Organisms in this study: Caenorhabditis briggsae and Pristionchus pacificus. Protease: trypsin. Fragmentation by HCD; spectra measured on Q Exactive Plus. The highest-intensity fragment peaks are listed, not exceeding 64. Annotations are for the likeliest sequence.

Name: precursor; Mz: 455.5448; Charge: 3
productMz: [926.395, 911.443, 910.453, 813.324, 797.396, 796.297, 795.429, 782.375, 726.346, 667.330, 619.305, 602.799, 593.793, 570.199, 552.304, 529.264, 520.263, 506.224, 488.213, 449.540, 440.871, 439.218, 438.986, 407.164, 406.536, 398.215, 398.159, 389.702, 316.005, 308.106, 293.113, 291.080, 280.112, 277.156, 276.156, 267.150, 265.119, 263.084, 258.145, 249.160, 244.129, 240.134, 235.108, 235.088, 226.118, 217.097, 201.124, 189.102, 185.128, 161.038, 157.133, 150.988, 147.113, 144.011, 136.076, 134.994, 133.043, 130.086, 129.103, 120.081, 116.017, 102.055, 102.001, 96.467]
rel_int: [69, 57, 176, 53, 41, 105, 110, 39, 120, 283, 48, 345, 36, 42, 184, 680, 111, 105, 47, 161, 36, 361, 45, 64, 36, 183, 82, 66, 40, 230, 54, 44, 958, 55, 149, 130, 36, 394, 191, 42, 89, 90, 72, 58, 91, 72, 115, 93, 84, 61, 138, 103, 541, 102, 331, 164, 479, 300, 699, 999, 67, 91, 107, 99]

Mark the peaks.
y1 147.113, y2 276.156, y3 439.218, y4 552.304, y5 667.330, y6 795.429, y6^2 398.215, y7 910.453, y8^2 529.264, y9^2 602.799, b2 308.106, b4 570.199, b6 813.324, b6^2 407.164, y1-H2O 129.103, y1-NH3 130.086, y2-H2O 258.145, y6-NH3^2 389.702, y8-H2O^2 520.263, y9-H2O^2 593.793, b6-NH3 796.297, b6-H2O^2 398.159, a1 133.043, a2 280.112, parent-H2O^3 449.540, internal DK 244.129, internal LY-CO 249.160, internal YE-CO 265.119, internal LY 277.156, internal YE 293.113, internal FDKD 506.224, immonium E 102.055, immonium F 120.081, immonium Y 136.076

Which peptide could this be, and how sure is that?
  C(cam)FFDKDLYEK, probability 99%

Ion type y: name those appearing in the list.
y1, y2, y3, y4, y5, y6, y7, y8 and y9.